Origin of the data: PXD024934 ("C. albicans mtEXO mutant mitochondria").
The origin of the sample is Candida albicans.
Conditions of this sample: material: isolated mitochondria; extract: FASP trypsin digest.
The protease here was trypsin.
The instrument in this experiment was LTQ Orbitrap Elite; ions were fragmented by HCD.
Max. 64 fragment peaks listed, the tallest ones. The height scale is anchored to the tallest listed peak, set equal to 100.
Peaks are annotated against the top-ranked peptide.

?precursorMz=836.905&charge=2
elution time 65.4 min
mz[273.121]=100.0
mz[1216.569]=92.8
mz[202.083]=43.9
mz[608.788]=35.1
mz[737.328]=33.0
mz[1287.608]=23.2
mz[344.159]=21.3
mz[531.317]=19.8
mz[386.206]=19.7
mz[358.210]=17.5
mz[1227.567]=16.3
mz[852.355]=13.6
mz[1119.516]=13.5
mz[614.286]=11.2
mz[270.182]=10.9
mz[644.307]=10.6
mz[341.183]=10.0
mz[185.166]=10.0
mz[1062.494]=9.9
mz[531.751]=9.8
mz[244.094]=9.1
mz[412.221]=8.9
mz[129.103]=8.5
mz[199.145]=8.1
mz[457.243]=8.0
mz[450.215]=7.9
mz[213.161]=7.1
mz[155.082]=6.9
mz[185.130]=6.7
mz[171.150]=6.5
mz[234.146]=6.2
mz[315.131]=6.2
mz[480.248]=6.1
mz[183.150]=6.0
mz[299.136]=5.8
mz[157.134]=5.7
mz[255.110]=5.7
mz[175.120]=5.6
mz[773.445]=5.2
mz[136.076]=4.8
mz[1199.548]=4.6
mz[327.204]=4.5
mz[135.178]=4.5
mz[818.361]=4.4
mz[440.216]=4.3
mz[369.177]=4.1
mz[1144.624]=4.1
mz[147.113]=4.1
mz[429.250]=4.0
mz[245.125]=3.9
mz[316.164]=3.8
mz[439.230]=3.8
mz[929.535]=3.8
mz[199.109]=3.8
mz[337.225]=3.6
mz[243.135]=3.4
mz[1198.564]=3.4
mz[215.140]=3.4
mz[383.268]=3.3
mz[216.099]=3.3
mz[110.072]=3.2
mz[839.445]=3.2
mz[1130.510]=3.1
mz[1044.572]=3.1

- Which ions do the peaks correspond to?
  175.120 -> y1, 450.215 -> y4, 737.328 -> y7, 852.355 -> y8, 1062.494 -> y10, 531.751 -> y10²⁺, 1119.516 -> y11, 1216.569 -> y12, 608.788 -> y12²⁺, 1287.608 -> y13, 644.307 -> y13²⁺, 202.083 -> b2, 273.121 -> b3, 386.206 -> b4, 457.243 -> b5, 1198.564 -> y12-H2O, 1199.548 -> y12-NH3, 255.110 -> b3-H2O, 369.177 -> b4-NH3, 439.230 -> b5-H2O, 440.216 -> b5-NH3, 245.125 -> a3, 358.210 -> a4, 429.250 -> a5, 155.082 -> PG internal, 157.134 -> AI-CO internal, 185.130 -> AI internal, 480.248 -> PGPID internal

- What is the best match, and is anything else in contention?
  SNAIAPGPIDGTEGMSR
Match probability: 0.99
Runners-up: none